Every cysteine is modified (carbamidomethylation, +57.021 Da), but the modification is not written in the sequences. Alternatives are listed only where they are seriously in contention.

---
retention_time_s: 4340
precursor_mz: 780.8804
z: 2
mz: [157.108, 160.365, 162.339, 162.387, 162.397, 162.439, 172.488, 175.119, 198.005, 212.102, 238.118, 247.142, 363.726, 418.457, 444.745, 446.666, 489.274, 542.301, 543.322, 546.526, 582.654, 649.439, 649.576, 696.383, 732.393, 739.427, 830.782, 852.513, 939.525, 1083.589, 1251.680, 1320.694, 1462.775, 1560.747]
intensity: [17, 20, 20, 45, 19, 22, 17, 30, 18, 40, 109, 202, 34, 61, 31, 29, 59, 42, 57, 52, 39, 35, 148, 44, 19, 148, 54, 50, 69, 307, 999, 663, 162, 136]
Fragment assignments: 1251.680 (y12); 1320.694 (y13-H3PO4); 1083.589 (y10); 739.427 (y6); 1560.747 (prec); 939.525 (y8); 489.274 (y4); 852.513 (y7); 696.383 (y14-H3PO4++); 542.301 (y10++); 212.102 (b3-H3PO4); 175.119 (y1); 157.108 (y1-H2O)
Candidates:
1. AAS[Phospho]PAGSSILHSLNR: confident
Theoretical neutral mass: 1559.7457 Da
Mass error: +0.3 ppm
Intensity explained: 69%
Neutral mass: 1559.746 Da
Residues whose order the peaks leave open: A1-S3, P4-A5, G6-S7, L10-H11, S12-N14

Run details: Sample species: Carassius carassius. Experimental condition: material: brain; extract: phosphopeptides (TiO2 enrichment). The proteins had been digested by trypsin. Recorded on Q Exactive.